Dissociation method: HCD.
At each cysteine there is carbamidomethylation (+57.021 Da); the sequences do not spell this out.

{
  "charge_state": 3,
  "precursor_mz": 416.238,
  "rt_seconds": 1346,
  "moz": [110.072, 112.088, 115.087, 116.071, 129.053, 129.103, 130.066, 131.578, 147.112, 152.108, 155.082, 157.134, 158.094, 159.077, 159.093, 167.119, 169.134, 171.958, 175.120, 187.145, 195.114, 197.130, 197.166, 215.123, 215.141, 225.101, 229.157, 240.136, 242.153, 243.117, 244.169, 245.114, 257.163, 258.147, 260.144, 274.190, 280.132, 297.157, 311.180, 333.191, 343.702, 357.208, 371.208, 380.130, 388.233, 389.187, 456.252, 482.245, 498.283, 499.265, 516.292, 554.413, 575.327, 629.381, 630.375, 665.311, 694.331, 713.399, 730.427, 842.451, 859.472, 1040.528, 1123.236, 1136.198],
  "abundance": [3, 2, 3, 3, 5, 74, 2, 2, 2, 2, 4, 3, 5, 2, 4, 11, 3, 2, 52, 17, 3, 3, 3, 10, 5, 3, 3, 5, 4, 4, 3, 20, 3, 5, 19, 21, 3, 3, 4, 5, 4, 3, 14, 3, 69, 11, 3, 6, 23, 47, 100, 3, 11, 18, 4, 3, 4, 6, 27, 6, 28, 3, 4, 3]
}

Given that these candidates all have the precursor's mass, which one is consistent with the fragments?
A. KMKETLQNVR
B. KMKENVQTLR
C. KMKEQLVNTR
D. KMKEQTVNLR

A

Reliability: confident, 99%
Peaks accounted for:
- 112.09: immonium R-NH3
- 158.09: y1-NH3
- 175.12: y1
- 187.15: internal-TL-CO
- 197.13: internal-TL-H2O
- 215.14: internal-TL
- 240.14: internal-KE-H2O
- 242.15: internal-LQ
- 243.12: b2-NH3
- 257.16: y2-NH3
- 258.15: internal-KE
- 260.14: b2
- 274.19: y2
- 357.21: b6-H2O++
- 371.21: b3-NH3
- 389.19: internal-MKE
- 498.28: y4-H2O
- 499.27: b4-H2O
- 516.29: y4
- 629.38: y5
- 713.40: b6-H2O
- 730.43: y6
- 842.45: b7-NH3
- 859.47: b7